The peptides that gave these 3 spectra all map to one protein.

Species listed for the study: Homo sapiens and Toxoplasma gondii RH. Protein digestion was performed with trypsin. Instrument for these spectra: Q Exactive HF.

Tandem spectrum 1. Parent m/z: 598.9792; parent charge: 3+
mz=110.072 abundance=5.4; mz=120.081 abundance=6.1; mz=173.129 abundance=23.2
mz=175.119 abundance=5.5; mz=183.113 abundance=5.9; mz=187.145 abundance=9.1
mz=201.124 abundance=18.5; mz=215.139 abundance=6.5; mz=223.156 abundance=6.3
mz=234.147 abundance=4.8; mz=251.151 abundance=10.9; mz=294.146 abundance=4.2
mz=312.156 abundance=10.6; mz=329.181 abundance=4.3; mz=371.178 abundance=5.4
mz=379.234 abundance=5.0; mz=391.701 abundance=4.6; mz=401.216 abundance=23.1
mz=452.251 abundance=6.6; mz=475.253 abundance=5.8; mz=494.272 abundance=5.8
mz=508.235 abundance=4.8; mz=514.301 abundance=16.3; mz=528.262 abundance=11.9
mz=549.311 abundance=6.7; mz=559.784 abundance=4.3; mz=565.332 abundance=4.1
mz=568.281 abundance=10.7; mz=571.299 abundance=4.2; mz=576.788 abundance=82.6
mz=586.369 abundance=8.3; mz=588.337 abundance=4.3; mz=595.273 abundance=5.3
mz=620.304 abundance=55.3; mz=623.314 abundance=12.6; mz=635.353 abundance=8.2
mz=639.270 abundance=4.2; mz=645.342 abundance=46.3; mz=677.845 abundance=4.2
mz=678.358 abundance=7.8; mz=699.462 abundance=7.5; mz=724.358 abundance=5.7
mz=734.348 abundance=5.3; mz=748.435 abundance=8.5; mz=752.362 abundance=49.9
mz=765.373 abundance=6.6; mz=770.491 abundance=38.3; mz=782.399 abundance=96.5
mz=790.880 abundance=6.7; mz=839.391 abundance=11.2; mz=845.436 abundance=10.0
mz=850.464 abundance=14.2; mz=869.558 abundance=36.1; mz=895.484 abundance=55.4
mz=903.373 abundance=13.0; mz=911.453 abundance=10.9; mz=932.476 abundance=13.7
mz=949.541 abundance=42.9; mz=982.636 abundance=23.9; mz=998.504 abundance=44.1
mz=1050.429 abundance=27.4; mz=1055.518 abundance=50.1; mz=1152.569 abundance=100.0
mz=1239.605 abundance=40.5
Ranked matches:
1) EVTLLSPC[Carbamidomethyl]LHMLPER, 0.99
Identified fragments: 110.072: imm(H) | 175.119: y1 | 187.145: internal-TL-CO | 201.124: a2 | 215.139: internal-TL | 223.156: internal-LH-CO | 251.151: internal-LH | 312.156: b3-H2O | 371.178: internal-PC[Carbamidomethyl]L | 391.701: y6++ | 401.216: y3 | 508.235: internal-PC[Carbamidomethyl]LH | 514.301: y4 | 528.262: y8++ | 576.788: y9++ | 620.304: y10++ | 645.342: y5 | 752.362: internal-PC[Carbamidomethyl]LHML | 765.373: y6-NH3 | 782.399: y6 | 895.484: y7 | 1055.518: y8 | 1152.569: y9 | 1239.605: y10

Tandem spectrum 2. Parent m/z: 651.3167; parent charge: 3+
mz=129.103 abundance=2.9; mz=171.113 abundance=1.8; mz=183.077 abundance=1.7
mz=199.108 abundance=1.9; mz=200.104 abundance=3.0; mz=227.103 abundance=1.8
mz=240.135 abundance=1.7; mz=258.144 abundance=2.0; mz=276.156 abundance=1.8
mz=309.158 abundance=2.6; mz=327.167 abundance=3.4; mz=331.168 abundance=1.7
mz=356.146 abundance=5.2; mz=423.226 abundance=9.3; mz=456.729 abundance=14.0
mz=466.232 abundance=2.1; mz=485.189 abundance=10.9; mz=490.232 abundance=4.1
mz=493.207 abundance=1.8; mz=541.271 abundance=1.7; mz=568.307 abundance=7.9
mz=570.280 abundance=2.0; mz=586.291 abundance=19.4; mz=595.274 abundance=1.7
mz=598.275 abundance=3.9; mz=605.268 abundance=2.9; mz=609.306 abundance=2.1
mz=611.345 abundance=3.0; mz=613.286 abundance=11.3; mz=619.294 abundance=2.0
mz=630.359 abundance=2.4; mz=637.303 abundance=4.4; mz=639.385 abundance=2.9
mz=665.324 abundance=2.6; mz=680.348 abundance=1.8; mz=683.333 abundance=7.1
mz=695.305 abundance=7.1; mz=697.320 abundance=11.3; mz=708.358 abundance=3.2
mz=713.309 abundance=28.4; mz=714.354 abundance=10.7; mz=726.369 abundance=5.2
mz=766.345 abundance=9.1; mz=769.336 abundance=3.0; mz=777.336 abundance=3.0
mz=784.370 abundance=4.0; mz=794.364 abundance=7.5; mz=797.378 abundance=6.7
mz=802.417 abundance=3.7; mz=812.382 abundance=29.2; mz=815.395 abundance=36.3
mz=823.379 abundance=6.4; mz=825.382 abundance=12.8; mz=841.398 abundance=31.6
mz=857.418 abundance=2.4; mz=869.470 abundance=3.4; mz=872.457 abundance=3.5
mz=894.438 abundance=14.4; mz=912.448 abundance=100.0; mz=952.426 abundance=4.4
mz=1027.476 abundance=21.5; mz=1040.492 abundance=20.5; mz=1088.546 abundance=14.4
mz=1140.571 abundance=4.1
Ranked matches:
1) AQKPEEELDPTQYFEK, 0.99
Identified fragments: 129.103: y1-H2O | 171.113: internal-PT-CO | 183.077: b2-NH3 | 199.108: internal-PT | 200.104: b2 | 227.103: internal-PE | 258.144: y2-H2O | 276.156: y2 | 309.158: internal-PTQ-H2O | 327.167: internal-PTQ | 356.146: internal-PEE | 423.226: y3 | 456.729: y7++ | 485.189: internal-PEEE | 490.232: internal-PTQY | 586.291: y4 | 598.275: internal-PEEEL | 637.303: internal-PTQYF | 665.324: b6-H2O | 683.333: b6 | 697.320: y5-NH3 | 714.354: y5 | 766.345: internal-PTQYFE | 794.364: b7-H2O | 797.378: y6-H2O | 812.382: b7 | 815.395: y6 | 894.438: y7-H2O | 912.448: y7 | 1027.476: y8 | 1040.492: b9 | 1140.571: y9

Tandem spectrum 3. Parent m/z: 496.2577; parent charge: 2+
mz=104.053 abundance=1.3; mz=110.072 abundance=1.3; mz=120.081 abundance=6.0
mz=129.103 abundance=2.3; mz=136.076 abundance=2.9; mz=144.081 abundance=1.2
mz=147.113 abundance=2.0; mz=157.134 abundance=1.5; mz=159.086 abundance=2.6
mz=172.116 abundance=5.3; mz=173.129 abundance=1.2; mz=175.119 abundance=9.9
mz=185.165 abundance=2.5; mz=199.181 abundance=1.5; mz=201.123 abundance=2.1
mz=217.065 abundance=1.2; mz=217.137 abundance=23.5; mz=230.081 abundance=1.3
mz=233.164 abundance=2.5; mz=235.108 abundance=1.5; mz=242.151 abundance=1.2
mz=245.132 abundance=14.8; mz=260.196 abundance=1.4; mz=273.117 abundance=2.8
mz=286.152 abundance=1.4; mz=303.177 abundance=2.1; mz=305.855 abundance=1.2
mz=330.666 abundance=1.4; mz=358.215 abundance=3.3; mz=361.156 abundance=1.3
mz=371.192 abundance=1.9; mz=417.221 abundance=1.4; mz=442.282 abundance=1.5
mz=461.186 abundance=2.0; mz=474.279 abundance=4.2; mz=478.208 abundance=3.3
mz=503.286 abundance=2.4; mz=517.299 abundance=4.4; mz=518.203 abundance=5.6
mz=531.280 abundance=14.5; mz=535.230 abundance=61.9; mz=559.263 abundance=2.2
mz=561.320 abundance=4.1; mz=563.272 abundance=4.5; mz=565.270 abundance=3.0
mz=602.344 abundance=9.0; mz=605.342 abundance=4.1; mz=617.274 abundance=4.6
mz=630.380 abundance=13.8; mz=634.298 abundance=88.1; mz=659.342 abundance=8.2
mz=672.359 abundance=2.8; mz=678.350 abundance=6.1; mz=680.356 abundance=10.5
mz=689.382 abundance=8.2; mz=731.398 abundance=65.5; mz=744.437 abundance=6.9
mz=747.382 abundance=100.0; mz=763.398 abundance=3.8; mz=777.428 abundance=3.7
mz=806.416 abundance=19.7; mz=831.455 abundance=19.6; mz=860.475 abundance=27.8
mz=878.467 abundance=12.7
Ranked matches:
1) MLIVGGMDR, 0.99
Identified fragments: 104.053: imm(M) | 175.119: y1 | 217.137: a2 | 245.132: b2 | 273.117: y2-NH3 | 358.215: b3 | 461.186: y4-NH3 | 478.208: y4 | 518.203: y5-NH3 | 535.230: y5 | 617.274: y6-NH3 | 634.298: y6 | 747.382: y7 | 860.475: y8

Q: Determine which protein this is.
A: Lysine--tRNA ligase (BN1205_043580, B9Q018, Toxoplasma gondii).

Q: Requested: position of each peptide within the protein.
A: AQKPEEELDPTQYFEK (123-138), EVTLLSPCLHMLPER (262-276), MLIVGGMDR (365-373).

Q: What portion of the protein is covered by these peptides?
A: 6% coverage, from 40 of 658 residues.